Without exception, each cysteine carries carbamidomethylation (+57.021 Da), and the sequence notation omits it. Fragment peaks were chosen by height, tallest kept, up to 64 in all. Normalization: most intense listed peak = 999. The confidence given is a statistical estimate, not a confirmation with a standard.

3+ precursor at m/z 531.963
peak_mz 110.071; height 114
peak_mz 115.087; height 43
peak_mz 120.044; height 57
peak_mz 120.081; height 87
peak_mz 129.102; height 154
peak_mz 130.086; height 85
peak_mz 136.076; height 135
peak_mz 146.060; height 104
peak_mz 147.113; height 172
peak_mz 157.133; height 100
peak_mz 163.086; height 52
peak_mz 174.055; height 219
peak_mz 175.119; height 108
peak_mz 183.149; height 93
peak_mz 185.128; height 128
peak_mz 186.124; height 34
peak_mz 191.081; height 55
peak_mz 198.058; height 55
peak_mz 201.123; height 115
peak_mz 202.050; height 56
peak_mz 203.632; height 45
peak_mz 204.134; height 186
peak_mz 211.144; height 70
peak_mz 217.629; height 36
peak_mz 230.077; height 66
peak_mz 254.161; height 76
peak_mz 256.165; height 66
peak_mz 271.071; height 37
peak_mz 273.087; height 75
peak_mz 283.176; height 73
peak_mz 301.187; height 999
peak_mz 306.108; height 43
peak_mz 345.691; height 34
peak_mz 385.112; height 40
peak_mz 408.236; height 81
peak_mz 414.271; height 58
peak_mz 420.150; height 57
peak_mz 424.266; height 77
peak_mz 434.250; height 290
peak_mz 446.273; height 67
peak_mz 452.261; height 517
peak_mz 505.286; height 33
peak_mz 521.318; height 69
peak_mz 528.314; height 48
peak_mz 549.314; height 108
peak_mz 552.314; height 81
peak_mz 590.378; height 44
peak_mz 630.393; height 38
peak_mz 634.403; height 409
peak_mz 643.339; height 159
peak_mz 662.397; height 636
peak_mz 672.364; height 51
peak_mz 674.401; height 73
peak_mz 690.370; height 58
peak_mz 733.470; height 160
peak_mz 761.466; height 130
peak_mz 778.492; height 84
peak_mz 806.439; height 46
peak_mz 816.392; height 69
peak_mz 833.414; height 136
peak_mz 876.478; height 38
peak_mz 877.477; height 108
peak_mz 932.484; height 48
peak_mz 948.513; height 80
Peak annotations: y1 147.113 | y2 204.134 | y3 301.187 | y4 414.271 | y5 528.314 | y6 643.339 | y7 833.414 | y8 932.484 | b2 254.161 | b4 452.261 | b5 549.314 | b6 662.397 | b7 761.466 | y1-H2O 129.102 | y1-NH3 130.086 | y2-H2O 186.124 | y3-H2O 283.176 | y7-NH3 816.392 | b4-H2O 434.250 | b4-H2O++ 217.629 | a4 424.266 | a5 521.318 | a6 634.403 | a7 733.470 | internal PL-CO 183.149 | internal PL 211.144 | internal DN 230.077 | internal W[Trp->Kynurenin]D 306.108 | internal W[Trp->Kynurenin]DN 420.150
Possible sequences:
#1 RPPTPLVW[Trp->Kynurenin]DNLPGK (prob. 0.90)
Modified residues: oxidation to kynurenine on W8
Elemental formula: C73H116N20O20
Calculated monoisotopic mass: 1592.8675 Da
Share of listed intensity explained: 66%
Backbone bonds with an ion: 11 of 13
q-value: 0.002
Protein: SUMO-activating enzyme subunit (LOC118272617, A0A2H1V9X0)
Residues: 278-291
Residues whose order the peaks leave open: R1-P2, P3-T4

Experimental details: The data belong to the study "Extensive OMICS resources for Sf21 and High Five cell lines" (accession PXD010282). Species listed for the study: Spodoptera frugiperda and Trichoplusia ni. Digestion enzyme: trypsin. Note that fragments of known charge are reported as if singly charged.